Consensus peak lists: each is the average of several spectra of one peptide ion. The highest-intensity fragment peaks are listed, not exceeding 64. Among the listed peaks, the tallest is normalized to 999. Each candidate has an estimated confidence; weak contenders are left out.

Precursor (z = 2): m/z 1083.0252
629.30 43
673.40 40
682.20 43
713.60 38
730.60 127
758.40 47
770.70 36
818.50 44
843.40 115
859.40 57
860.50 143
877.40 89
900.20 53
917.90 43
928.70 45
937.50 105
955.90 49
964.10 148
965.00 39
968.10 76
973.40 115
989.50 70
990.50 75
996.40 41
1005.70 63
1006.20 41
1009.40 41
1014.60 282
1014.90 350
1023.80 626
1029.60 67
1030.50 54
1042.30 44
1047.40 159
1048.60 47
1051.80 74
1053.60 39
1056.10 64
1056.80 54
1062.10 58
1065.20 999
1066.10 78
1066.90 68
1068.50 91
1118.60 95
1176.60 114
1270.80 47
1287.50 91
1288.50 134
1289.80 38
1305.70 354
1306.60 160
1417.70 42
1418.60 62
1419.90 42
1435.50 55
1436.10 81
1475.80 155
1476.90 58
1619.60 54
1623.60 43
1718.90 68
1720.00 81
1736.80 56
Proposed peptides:
#1 VINDTFGIEEGLM[Oxidation]TTVHATT 99%
Formula: C93H149N23O34S
Bonds covered: 11 of 19
Stretches of unproven order: V1-F6, G7-I8, T15-V16, A18-T19
Fragment annotation: 629.30 is y6; 730.60 is y7 +T; 877.40 is y8 +M[Oxidation]; 990.50 is y9 +L; 1047.40 is y10 +G; 1176.60 is y11 +E; 1305.70 is y12 +E; 1475.80 is y14 +GI; 860.50 is b8; 989.50 is b9 +E; 1118.60 is b10 +E; 1288.50 is b12 +GL; 1736.80 is b16; 937.50 is b17++ +H; 1023.80 is b19++ +AT; 859.40 is y8-H2O; 1029.60 is y10-H2O; 1287.50 is y12-H2O; 673.40 is b6-NH3; 843.40 is b8-NH3; 1270.80 is b12-H2O; 1417.70 is b13-H2O; 1718.90 is b16-H2O; 1720.00 is b16-NH3; 973.40 is b18++ or y9-NH3; 1030.50 is y10-H2O 13C; 1048.60 is y10 13C; 1306.60 is y12 13C; 1476.90 is y14 13C

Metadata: Organism of origin: Schizosaccharomyces pombe. Dissociation method: CID. Expect fragment mass errors of up to 0.5 m/z.